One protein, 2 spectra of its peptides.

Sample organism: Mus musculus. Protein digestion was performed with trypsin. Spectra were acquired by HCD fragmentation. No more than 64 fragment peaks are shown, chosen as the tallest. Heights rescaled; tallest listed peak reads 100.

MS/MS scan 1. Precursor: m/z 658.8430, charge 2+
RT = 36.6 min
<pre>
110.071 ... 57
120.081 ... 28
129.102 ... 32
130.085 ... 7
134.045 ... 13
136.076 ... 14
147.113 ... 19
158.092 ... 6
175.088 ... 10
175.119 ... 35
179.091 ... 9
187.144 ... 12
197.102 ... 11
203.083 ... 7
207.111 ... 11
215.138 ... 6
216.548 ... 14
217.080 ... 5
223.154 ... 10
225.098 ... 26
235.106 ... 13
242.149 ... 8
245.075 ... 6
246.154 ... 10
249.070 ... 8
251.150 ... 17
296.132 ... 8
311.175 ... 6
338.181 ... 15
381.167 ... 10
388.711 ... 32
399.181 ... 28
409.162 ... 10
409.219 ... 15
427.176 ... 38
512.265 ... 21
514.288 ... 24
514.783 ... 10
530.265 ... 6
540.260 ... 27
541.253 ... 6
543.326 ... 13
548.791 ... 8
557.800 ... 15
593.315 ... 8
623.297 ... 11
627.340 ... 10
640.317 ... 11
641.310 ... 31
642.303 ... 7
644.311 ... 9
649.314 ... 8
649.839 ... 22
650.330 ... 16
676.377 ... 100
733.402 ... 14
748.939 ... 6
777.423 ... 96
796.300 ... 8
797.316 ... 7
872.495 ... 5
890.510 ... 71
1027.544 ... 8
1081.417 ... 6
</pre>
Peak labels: 175.119 y1 +R; 246.154 y2 +A; 409.219 y3 +Y; 676.377 y6 +PAV; 777.423 y7 +T; 890.510 y8 +L; 514.288 y9^2 +H; 557.800 y10^2 +S; 593.315 y11^2 +A; 203.083 b2 +MA; 427.176 b4 +SH; 540.260 b5 +L; 641.310 b6 +T; 158.092 y1-NH3; 872.495 y8-H2O; 548.791 y10-H2O^2; 409.162 b4-H2O; 623.297 b6-H2O; 175.088 a2; 399.181 a4; 512.265 a5; 649.839 prec-H2O^2; 650.330 prec-NH3^2; 187.144 internal LT-CO; 197.102 internal SH-CO; 207.111 internal YA-CO; 215.138 internal LT; 223.154 internal HL-CO; 225.098 internal SH; 235.106 internal YA; 251.150 internal HL; 338.181 internal SHL; 110.071 H immonium; 136.076 Y immonium
Putative IDs:
1. MASHLTPAVYAR | 99%

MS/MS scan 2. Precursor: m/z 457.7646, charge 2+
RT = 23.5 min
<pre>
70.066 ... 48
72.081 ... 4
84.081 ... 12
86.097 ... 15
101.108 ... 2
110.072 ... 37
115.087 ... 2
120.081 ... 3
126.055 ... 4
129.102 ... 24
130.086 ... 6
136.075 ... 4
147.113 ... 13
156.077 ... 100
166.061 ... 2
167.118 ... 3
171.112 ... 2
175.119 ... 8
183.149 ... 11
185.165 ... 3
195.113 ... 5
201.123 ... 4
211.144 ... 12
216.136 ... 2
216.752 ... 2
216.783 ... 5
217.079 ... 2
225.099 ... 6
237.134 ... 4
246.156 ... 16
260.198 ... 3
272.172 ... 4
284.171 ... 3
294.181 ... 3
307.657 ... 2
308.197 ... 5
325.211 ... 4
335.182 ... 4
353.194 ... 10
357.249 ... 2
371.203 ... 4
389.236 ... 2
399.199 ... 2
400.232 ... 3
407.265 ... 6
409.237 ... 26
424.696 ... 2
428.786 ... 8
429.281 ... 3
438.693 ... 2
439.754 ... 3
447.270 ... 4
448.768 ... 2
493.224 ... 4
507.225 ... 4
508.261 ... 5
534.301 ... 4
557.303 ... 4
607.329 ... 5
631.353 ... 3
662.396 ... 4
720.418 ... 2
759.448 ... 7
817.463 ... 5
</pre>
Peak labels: 156.077 y1 +H; 284.171 y2 +K; 371.203 y3 +S; 508.261 y4 +H; 607.329 y5 +V; 720.418 y6 +L; 817.463 y7 +P; 409.237 y7^2; 195.113 b2 +PP; 308.197 b3 +L; 407.265 b4 +V; 631.353 b6 +HS; 759.448 b7 +K; 353.194 y3-H2O; 400.232 y7-H2O^2; 167.118 a2; 183.149 internal PL-CO; 211.144 internal PL; 216.136 internal SK; 225.099 internal HS; 237.134 internal VH; 447.270 internal PLVH; 534.301 internal PLVHS; 662.396 internal PLVHSK; 70.066 P immonium; 72.081 V immonium; 84.081 K-NH3 immonium; 86.097 L/I immonium; 101.108 K immonium; 110.072 H immonium
Putative IDs:
1. PPLVHSKH | 99%

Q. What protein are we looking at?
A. Creatine kinase U-type, mitochondrial (Ckmt1, P30275).

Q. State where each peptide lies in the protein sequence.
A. MASHLTPAVYAR (64-75), PPLVHSKH (411-418).

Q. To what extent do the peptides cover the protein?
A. 5% coverage, from 20 of 418 residues.